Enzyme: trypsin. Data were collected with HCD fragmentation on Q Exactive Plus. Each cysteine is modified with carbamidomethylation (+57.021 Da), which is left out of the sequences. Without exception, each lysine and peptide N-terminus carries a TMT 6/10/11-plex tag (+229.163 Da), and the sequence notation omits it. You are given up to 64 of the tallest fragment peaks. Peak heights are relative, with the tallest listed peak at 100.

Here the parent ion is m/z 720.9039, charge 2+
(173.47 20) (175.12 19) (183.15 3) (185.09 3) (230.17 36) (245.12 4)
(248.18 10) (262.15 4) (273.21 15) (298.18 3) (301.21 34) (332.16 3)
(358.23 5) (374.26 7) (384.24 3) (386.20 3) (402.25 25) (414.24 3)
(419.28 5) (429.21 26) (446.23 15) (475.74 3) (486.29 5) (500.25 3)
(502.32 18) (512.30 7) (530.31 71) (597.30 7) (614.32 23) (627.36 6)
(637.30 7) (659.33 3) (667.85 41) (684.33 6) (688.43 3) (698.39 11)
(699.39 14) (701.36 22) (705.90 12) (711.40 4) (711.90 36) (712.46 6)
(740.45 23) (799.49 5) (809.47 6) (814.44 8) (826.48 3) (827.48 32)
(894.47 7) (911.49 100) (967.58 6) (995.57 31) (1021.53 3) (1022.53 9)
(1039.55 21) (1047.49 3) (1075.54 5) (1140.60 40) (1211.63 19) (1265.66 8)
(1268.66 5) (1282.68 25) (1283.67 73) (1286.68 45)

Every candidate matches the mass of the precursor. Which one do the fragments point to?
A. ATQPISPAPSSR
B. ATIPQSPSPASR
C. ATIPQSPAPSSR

The answer is A, ATQPISPAPSSR. Totals of matched b and y ions: 16 for A, 10 for B and 12 for C.

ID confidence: 99%
Annotation:
175.12,y1
185.09,int(SP)
230.17,tag ion
245.12,y2-NH3
262.15,y2
273.21,a1
298.18,int(PIS)
301.21,b1
332.16,y3-NH3
374.26,a2
384.24,b2-H2O
402.25,b2
429.21,y4-NH3
446.23,y4
500.25,y5-NH3
502.32,a3
512.30,b3-H2O
530.31,b3
597.30,y6-NH3
614.32,y6
627.36,b4
684.33,y7-NH3
701.36,y7
711.90,precursor-H2O++
712.46,a5
740.45,b5
799.49,a6
809.47,b6-H2O
814.44,y8
827.48,b6
894.47,y9-NH3
911.49,y9
967.58,a8
995.57,b8
1021.53,y10-H2O
1022.53,y10-NH3
1039.55,y10
1140.60,y11